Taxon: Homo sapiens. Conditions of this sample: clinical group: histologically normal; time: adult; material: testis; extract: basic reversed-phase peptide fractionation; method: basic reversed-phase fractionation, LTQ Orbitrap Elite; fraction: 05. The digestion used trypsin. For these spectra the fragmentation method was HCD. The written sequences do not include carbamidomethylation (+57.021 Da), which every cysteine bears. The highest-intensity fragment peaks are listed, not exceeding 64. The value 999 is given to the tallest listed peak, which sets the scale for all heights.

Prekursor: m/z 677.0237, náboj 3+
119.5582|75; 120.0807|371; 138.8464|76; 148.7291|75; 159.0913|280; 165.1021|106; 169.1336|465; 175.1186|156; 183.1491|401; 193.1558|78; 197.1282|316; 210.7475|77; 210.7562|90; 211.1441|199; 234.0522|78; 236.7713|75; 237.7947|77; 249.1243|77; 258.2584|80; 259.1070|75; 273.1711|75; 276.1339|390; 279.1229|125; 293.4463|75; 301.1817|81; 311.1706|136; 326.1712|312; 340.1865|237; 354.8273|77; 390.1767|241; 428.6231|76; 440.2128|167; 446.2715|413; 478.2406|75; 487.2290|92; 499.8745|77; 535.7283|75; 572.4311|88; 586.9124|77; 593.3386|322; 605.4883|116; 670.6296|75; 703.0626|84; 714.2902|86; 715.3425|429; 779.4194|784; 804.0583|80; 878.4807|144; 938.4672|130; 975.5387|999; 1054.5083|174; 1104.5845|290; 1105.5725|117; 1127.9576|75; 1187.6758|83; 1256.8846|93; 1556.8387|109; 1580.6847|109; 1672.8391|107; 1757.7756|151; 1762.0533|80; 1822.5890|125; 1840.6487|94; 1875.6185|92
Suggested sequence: FQNPVEPIEPVWFSLAR
Probability correct: 99%
Runners-up: none
Formula: C97H141N23O25; Calculated monoisotopic mass: 2028.0469 Da; Precursor error: +1.2 ppm; Source protein: Acrosomal protein KIAA1210 (KIAA1210, Q9ULL0); Species: Homo sapiens; Residues whose order the peaks leave open: F1-Q2, V5-E6, P7-I8, S14-A16
Peak identities:
119.5582|75 "?"; 120.0807|371 "imm F"; 138.8464|76 "?"; 148.7291|75 "?"; 159.0913|280 "imm W"; 165.1021|106 "?"; 169.1336|465 "int(PV-CO)"; 175.1186|156 "y_1"; 183.1491|401 "int(PI-CO)"; 193.1558|78 "?"; 197.1282|316 "int(PV)"; 210.7475|77 "?"; 210.7562|90 "?"; 211.1441|199 "int(PI)"; 234.0522|78 "?"; 236.7713|75 "?"; 237.7947|77 "?"; 249.1243|77 "?"; 258.2584|80 "?"; 259.1070|75 "b_2-NH3"; 273.1711|75 "?"; 276.1339|390 "b_2"; 279.1229|125 "?"; 293.4463|75 "?"; 301.1817|81 "?"; 311.1706|136 "int(NPV)"; 326.1712|312 "int(PVE)"; 340.1865|237 "int(EPI)"; 354.8273|77 "?"; 390.1767|241 "b_3"; 428.6231|76 "?"; 440.2128|167 "int(NPVE)"; 446.2715|413 "y_4"; 478.2406|75 "?"; 487.2290|92 "b_4"; 499.8745|77 "?"; 535.7283|75 "?"; 572.4311|88 "?"; 586.9124|77 "?"; 593.3386|322 "y_5"; 605.4883|116 "?"; 670.6296|75 "?"; 703.0626|84 "?"; 714.2902|86 "?"; 715.3425|429 "b_6"; 779.4194|784 "y_6"; 804.0583|80 "?"; 878.4807|144 "y_7"; 938.4672|130 "?"; 975.5387|999 "y_8"; 1054.5083|174 "?"; 1104.5845|290 "y_9"; 1105.5725|117 "?"; 1127.9576|75 "?"; 1187.6758|83 "?"; 1256.8846|93 "?"; 1556.8387|109 "?"; 1580.6847|109 "?"; 1672.8391|107 "?"; 1757.7756|151 "?"; 1762.0533|80 "?"; 1822.5890|125 "?"; 1840.6487|94 "?"; 1875.6185|92 "?"